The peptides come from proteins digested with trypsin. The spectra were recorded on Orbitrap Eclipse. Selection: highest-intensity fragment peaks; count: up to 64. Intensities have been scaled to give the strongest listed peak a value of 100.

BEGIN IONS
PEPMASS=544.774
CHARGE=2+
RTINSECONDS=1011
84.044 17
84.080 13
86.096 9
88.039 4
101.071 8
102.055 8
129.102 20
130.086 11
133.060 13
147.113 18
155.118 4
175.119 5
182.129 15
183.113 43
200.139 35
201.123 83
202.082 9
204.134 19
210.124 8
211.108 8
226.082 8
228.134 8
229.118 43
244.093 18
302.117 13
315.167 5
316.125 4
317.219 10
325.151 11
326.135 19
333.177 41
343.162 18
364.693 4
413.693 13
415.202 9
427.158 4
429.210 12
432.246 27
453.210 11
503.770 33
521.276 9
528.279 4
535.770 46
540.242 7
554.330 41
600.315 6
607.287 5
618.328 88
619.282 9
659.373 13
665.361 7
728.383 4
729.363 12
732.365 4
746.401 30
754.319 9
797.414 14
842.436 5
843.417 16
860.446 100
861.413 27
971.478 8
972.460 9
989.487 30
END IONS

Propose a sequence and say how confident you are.
QVDQPGM[Oxidation]IGK
Certainty: almost certain, 99%
Other candidates: none

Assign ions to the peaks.
imm. Q-NH3 84.044
imm. K-NH3 84.080
imm. L/I 86.096
imm. D 88.039
a1 101.071
y1-H2O 129.102
y1-NH3 130.086
y1 147.113
a2 200.139
y2 204.134
b2-H2O 210.124
b2-NH3 211.108
b2 228.134
internal PGM[Oxidation] 302.117
a3 315.167
y3 317.219
b3-H2O 325.151
b3-NH3 326.135
b3 343.162
internal PGM[Oxidation]I 415.202
b4-H2O 453.210
y5 521.276
parent-H2O 2+ 535.770
y6-CH4SO 554.330
b6-H2O 607.287
y6 618.328
y7-NH3 729.363
b7-H2O 754.319
y8-CH4SO 797.414
y8 861.413
Apparently also in the isolation window: VENSNLVGEK [z=2] - b2 229.118, y3 333.177, y4 432.246, y6 659.373, y7 746.401, y8 860.446, y9 989.487